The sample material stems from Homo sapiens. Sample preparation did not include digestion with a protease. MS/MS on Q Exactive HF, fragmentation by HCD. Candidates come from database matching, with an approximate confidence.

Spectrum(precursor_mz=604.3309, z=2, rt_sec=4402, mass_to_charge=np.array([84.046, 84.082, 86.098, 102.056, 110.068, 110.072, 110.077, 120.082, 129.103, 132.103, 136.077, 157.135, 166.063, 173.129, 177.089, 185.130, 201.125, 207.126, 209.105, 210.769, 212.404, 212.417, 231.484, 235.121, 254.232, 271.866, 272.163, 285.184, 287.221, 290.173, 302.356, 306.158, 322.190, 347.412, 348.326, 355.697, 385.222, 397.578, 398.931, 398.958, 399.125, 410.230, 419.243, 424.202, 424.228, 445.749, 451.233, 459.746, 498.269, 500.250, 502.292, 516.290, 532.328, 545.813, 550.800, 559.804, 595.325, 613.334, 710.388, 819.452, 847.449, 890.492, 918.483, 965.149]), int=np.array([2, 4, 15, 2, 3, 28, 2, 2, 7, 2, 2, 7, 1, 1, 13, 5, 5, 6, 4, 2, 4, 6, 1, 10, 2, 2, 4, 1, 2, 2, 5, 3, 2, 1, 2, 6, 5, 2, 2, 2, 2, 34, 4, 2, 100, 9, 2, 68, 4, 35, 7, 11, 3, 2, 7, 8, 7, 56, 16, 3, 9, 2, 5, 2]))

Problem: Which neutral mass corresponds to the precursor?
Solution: Taking the proton mass 1.00728 off the m/z and then multiplying by 2 gives 1206.647 Da.

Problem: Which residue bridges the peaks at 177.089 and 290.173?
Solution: Difference 113.084, in line with leucine or isoleucine (L/I) (residue mass 113.084).

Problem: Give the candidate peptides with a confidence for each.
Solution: RLDDLPHALSA
Confidence: firm, 99%
Not ruled out: none in contention

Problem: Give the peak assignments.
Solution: 86.098 -> imm. L/I, 110.072 -> imm. H, 157.135 -> int. AL-CO, 173.129 -> int. LS-CO, 177.089 -> y2, 185.130 -> int. AL, 201.125 -> int. LS, 207.126 -> int. PH-CO, 209.105 -> int. HA, 235.121 -> int. PH, 272.163 -> y3-H2O, 290.173 -> y3, 306.158 -> int. PHA, 322.190 -> int. HAL, 355.697 -> b6^2, 385.222 -> b3, 419.243 -> int. LPHA, 424.228 -> b7^2, 451.233 -> b8-NH3^2, 459.746 -> b8^2, 498.269 -> y5, 500.250 -> b4, 516.290 -> b9^2, 550.800 -> b10-H2O^2, 559.804 -> b10^2, 595.325 -> y6, 613.334 -> b5, 710.388 -> b6, 819.452 -> a7, 847.449 -> b7, 890.492 -> a8, 918.483 -> b8